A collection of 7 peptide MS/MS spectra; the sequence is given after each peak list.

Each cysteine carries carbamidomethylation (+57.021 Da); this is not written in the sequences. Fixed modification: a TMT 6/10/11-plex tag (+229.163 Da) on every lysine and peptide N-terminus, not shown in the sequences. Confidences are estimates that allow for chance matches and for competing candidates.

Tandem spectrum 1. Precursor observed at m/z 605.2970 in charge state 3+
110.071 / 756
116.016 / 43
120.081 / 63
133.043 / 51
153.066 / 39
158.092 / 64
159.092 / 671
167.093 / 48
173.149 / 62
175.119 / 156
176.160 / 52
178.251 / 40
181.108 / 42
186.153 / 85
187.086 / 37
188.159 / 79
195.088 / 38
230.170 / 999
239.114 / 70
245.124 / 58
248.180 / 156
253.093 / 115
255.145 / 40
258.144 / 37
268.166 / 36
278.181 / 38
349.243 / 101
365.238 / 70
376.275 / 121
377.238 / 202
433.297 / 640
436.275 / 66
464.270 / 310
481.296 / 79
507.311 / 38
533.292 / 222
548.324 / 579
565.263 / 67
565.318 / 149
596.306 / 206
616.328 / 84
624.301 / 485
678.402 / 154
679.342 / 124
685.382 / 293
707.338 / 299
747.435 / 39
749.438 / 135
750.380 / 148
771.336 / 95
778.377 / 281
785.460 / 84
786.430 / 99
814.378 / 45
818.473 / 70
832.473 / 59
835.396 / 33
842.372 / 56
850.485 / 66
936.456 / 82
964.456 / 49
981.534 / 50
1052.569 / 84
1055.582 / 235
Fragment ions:
376.275	y1 +K
433.297	y2 +G
548.324	y3 +D
685.382	y4 +H
786.430	y5 +T
377.238	b1 +F
464.270	b2 +S
624.301	b3 +C
771.336	b4 +M(ox)
842.372	b5 +A
707.338	b4-CH4SO
778.377	b5-CH4SO
964.456	b6-CH4SO
349.243	a1
436.275	a2
596.306	a3
814.378	a5
239.114	int TH
253.093	int HD
110.071	imm H
120.081	imm F
133.043	imm C(cam)
159.092	imm W
230.170	cleaved tag
Putative peptide: FSCM(ox)AWTHDGK (99%)
Monoisotopic mass: 1812.8693 Da | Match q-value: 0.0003

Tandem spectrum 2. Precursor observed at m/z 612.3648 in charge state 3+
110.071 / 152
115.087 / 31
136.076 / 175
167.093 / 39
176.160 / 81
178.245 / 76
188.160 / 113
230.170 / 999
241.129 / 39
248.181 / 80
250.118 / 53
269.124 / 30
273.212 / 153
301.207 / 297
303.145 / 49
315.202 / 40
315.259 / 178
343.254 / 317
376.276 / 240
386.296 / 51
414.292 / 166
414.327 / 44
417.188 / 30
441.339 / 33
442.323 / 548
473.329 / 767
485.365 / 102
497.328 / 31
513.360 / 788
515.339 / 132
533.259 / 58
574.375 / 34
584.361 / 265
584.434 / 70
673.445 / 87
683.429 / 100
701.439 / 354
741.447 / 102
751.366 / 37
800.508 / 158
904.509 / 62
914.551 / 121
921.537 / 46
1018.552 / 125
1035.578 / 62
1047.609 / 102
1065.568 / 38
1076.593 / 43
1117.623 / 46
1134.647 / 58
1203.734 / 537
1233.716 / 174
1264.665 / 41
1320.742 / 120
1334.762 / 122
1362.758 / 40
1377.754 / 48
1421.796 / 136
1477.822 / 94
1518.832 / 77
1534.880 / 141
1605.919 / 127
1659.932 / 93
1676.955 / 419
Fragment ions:
376.276	y1 +K
473.329	y2 +P
921.537	y5 +YRE
1035.578	y6 +N
1134.647	y7 +V
1320.742	y9 +SV
1421.796	y10 +T
1534.880	y11 +L
301.207	b1 +A
414.292	b2 +L
515.339	b3 +T
701.439	b5 +SV
800.508	b6 +V
914.551	b7 +N
1233.716	b9 +YR
1362.758	b10 +E
741.447	y4-NH3
904.509	y5-NH3
1018.552	y6-NH3
1117.623	y7-NH3
497.328	b3-H2O
584.361	b4-H2O
683.429	b5-H2O
273.212	a1
386.296	a2
673.445	a5
1334.762	a10
136.076	imm Y
230.170	cleaved tag
Putative peptide: ALTSVVNYREPK (99%)
Monoisotopic mass: 1834.0718 Da | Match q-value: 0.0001

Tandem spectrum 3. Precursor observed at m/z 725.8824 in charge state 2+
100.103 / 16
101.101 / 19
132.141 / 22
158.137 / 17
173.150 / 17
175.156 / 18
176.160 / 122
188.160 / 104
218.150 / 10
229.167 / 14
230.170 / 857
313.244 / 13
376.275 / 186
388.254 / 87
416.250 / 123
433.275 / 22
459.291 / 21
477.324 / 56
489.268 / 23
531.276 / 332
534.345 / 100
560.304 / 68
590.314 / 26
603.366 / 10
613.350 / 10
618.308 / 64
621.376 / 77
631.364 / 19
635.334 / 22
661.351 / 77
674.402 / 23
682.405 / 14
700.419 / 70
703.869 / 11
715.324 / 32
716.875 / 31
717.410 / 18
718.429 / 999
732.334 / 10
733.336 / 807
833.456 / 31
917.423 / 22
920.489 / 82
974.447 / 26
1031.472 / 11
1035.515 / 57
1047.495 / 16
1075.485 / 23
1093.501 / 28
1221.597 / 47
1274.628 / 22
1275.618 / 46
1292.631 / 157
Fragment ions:
376.275	y1 +K
477.324	y2 +T
534.345	y3 +G
621.376	y4 +S
718.429	y5 +P
833.456	y6 +D
920.489	y7 +S
1035.515	y8 +D
416.250	b1 +W
531.276	b2 +D
618.308	b3 +S
733.336	b4 +D
917.423	b6 +PS
974.447	b7 +G
1075.485	b8 +T
603.366	y4-H2O
700.419	y5-H2O
715.324	b4-H2O
388.254	a1
590.314	a3
1047.495	a8
716.875	prec-H2O(2+)
230.170	cleaved tag
Putative peptide: WDSDPSGTK (99%)
Monoisotopic mass: 1449.7506 Da | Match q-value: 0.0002

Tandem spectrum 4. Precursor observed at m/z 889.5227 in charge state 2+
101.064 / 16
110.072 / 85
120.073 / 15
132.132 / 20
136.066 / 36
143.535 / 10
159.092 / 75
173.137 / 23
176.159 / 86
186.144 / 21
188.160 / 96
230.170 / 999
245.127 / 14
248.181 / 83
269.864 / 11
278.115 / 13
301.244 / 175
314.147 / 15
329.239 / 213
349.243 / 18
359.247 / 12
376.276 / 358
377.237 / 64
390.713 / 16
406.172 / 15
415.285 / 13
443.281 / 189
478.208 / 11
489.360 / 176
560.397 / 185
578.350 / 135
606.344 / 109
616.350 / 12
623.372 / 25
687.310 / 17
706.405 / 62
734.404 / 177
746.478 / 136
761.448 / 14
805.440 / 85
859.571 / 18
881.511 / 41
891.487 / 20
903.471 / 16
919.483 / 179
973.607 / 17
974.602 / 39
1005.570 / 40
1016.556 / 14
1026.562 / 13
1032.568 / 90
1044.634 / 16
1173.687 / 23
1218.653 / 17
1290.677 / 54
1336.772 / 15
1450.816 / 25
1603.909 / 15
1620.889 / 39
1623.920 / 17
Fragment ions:
376.276	y1 +K
489.360	y2 +L
560.397	y3 +A
746.478	y4 +W
973.607	y6 +NI
1044.634	y7 +A
329.239	b1 +V
443.281	b2 +N
606.344	b3 +Y
734.404	b4 +Q
805.440	b5 +A
919.483	b6 +N
1032.568	b7 +I
1218.653	b8 +W
359.247	y1-NH3
301.244	a1
415.285	a2
578.350	a3
706.405	a4
891.487	a6
278.115	int NY
314.147	int QAN
406.172	int NYQ
159.092	imm W
230.170	cleaved tag
Putative peptide: VNYQANIWALK (99%)
Monoisotopic mass: 1777.0292 Da | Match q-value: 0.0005

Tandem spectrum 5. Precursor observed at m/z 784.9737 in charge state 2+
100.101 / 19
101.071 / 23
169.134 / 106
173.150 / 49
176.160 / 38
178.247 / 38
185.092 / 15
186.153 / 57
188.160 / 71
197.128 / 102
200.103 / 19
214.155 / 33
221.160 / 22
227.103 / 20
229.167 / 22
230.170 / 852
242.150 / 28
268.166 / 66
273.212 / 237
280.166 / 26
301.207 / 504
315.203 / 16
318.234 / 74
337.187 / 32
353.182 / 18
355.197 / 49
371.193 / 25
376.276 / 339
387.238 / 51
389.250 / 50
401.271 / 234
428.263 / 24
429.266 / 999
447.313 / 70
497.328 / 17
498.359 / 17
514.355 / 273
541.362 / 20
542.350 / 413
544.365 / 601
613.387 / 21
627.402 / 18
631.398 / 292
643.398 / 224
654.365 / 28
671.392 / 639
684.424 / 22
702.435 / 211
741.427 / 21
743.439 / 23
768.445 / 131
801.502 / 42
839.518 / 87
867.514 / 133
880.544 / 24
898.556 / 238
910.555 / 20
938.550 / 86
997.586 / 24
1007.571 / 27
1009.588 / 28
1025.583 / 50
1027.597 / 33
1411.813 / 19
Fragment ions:
376.276	y1 +K
447.313	y2 +A
544.365	y3 +P
631.398	y4 +S
702.435	y5 +A
801.502	y6 +V
898.556	y7 +P
1027.597	y8 +E
301.207	b1 +A
429.266	b2 +Q
542.350	b3 +L
671.392	b4 +E
768.445	b5 +P
867.514	b6 +V
938.550	b7 +A
1025.583	b8 +S
613.387	y4-H2O
684.424	y5-H2O
880.544	y7-H2O
1009.588	y8-H2O
654.365	b4-NH3
1007.571	b8-H2O
273.212	a1
401.271	a2
514.355	a3
643.398	a4
839.518	a6
910.555	a7
997.586	a8
169.134	int PV-CO
185.092	int SP
197.128	int PV
214.155	int QL-CO
227.103	int EP
242.150	int QL
268.166	int PVA
353.182	int QLE-H2O
355.197	int PVAS
371.193	int QLE
101.071	imm Q
230.170	cleaved tag
Putative peptide: AQLEPVASPAK (99%)
Monoisotopic mass: 1567.9339 Da | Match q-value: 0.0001

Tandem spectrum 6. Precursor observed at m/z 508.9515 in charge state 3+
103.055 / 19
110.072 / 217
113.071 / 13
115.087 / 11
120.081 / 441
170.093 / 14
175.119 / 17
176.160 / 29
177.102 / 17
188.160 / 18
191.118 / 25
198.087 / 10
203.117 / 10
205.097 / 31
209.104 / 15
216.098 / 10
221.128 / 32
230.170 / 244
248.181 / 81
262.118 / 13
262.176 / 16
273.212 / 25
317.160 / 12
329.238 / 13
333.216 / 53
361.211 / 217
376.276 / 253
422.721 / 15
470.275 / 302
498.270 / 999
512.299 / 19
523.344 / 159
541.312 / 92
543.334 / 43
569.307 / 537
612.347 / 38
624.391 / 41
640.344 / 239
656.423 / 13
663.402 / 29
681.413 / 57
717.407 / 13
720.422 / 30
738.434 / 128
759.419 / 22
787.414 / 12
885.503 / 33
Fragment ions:
376.276	y1 +K
523.344	y2 +F
262.176	y2(2+)
624.391	y3 +T
681.413	y4 +G
738.434	y5 +G
885.503	y6 +F
361.211	b1 +M
498.270	b2 +H
569.307	b3 +A
640.344	b4 +A
787.414	b5 +F
422.721	b6(2+) +G
663.402	y4-H2O
720.422	y5-H2O
333.216	a1
470.275	a2
541.312	a3
612.347	a4
759.419	a5
177.102	int FG-CO
198.087	int GGT-H2O
205.097	int FG
209.104	int HA
216.098	int GGT
262.118	int FGG
110.072	imm H
120.081	imm F
230.170	cleaved tag
Putative peptide: MHAAFGGTFK (99%)
Monoisotopic mass: 1523.8324 Da | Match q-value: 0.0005

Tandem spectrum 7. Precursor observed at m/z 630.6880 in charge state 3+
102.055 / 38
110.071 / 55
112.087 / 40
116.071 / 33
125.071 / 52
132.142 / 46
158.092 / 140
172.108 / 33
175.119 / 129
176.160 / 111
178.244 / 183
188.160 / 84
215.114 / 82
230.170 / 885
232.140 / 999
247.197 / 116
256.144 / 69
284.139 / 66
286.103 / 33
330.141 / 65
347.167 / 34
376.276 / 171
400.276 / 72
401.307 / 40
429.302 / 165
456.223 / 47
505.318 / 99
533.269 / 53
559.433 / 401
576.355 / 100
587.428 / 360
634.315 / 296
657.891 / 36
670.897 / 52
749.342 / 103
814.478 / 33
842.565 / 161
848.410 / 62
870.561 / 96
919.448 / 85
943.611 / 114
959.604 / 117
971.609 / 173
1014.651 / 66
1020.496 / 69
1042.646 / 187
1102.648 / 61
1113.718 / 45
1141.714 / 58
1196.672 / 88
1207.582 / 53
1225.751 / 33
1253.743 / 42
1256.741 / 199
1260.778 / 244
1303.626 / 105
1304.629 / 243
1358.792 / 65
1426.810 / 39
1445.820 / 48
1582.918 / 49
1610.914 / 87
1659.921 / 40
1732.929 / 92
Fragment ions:
175.119	y1 +R
232.140	y2 +G
347.167	y3 +D
533.269	y5 +SV
634.315	y6 +T
749.342	y7 +D
848.410	y8 +V
919.448	y9 +A
1020.496	y10 +T
1303.626	y12 +PW
587.428	b1 +K
870.561	b3 +PW
971.609	b4 +T
1042.646	b5 +A
1141.714	b6 +V
1256.741	b7 +D
158.092	y1-NH3
215.114	y2-NH3
330.141	y3-NH3
1426.810	b9-H2O
559.433	a1
842.565	a3
943.611	a4
1014.651	a5
1113.718	a6
256.144	int PW-CO
284.139	int PW
456.223	int PWTA
112.087	imm R-NH3
230.170	cleaved tag
Putative peptide: KPWTAVDTSVDGR (99%)
Monoisotopic mass: 1889.0413 Da | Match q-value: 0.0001

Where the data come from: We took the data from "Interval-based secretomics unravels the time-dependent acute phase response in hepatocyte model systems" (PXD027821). Material from Homo sapiens was analysed. Protease used: trypsin. The spectra were recorded on Q Exactive.